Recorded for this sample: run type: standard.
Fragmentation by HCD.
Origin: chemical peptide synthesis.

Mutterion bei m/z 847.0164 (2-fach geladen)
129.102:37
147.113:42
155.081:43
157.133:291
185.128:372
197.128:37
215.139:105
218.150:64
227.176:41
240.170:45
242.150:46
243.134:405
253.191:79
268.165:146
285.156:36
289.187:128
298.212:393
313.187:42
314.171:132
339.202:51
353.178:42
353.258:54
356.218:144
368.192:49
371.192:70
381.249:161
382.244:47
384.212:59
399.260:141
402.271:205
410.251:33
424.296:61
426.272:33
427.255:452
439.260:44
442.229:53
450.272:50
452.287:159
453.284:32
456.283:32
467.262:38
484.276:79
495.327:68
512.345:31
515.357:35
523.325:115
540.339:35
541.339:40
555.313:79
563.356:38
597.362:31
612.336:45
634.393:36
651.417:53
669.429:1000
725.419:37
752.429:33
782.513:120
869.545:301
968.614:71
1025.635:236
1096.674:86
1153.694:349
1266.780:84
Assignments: 147.113 [y1 +K], 218.150 [y2 +A], 289.187 [y3 +A], 402.271 [y4 +L], 515.357 [y5 +I], 669.429 [y7 +PG], 782.513 [y8 +L], 869.545 [y9 +S], 968.614 [y10 +V], 1025.635 [y11 +G], 1096.674 [y12 +A], 1153.694 [y13 +G], 1266.780 [y14 +I], 185.128 [b2 +AI], 298.212 [b3 +L], 427.255 [b4 +E], 540.339 [b5 +I], 597.362 [b6 +G], 725.419 [b8 +AG], 129.102 [y1-H2O], 426.272 [y9-H2O^2+], 157.133 [a2], 399.260 [a4], 512.345 [a5], 155.081 [int(PG)], 215.139 [int(LE-CO)], 227.176 [int(IL)], 242.150 [int(IGA)], 243.134 [int(LE)], 268.165 [int(LPG)], 285.156 [int(GAGV)], 356.218 [int(ILE)], 371.192 [int(EIGA)], 381.249 [int(LPGI)], 452.287 [int(PGILA)], 523.325 [int(PGILAA)]
Proposed sequence: AILEIGAGVSLPGILAAK
Estimated probability: 99%
Other contenders: none close
PTMs: none; Cleavages seen: 15 of 17; Measured neutral mass: 1692.018 Da; Residues whose order the peaks leave open: A1-I2, P12-G13